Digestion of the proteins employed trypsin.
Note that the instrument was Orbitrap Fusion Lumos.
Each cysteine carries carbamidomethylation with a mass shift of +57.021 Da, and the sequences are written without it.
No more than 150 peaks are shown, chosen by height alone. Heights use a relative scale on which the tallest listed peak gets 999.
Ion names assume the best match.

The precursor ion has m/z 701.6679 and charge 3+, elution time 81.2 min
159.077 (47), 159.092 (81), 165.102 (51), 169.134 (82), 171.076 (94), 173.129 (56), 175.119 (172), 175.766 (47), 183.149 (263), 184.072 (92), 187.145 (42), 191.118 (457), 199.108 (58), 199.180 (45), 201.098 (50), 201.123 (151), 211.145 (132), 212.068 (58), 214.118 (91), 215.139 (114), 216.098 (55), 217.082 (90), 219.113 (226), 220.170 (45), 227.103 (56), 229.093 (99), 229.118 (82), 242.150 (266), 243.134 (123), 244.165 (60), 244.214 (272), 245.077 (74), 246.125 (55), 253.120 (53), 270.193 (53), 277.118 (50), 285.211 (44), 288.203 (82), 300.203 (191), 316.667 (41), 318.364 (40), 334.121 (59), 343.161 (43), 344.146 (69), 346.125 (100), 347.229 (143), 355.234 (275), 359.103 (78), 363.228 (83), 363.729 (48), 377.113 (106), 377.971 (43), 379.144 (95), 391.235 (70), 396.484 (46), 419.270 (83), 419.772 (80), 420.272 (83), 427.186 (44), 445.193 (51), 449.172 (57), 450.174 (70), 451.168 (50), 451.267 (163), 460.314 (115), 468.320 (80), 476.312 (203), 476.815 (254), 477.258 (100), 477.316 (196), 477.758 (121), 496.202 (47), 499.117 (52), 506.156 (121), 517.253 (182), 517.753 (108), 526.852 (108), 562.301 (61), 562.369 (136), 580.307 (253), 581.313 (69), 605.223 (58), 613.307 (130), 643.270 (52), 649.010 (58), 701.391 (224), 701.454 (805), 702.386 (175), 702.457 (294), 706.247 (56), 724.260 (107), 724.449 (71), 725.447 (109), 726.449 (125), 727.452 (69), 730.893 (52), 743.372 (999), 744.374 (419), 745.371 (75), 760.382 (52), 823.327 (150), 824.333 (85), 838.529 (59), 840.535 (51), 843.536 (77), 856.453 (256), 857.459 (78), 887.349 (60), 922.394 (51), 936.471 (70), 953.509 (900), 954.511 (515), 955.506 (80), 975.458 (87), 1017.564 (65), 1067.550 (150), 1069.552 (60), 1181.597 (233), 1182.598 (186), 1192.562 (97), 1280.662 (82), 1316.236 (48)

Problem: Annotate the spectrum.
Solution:
175.119,y1 +R
288.203,y2 +L
451.267,y3 +Y
580.307,y4 +E
743.372,y5 +Y
856.453,y6 +I
953.509,y7 +P
477.258,y7(2+)
1067.550,y8 +N
1181.597,y9 +N
1280.662,y10 +V
219.113,b2 +AF
379.144,b3 +C
724.260,b6 +TDE
823.327,b7 +V
922.394,b8 +V
270.193,y2-H2O
562.301,y4-H2O
706.247,b6-H2O
191.118,a2
344.146,int DEV
346.125,int TDE
359.103,int CTD-H2O
377.113,int CTD
445.193,int TDEV
506.156,int CTDE
477.758,y7(2+)+i
581.313,y4+i
744.374,y5+i
745.371,y5+2i
824.333,b7+i
857.459,y6+i
954.511,y7+i
955.506,y7+2i
1182.598,y9+i

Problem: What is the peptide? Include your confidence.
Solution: AFCTDEVVNNPIYEYLR [confident]

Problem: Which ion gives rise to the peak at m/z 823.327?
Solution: The ion b7 gives the peak at m/z 823.327; it corresponds to the first 7 residues (AFCTDEV), charge 1+.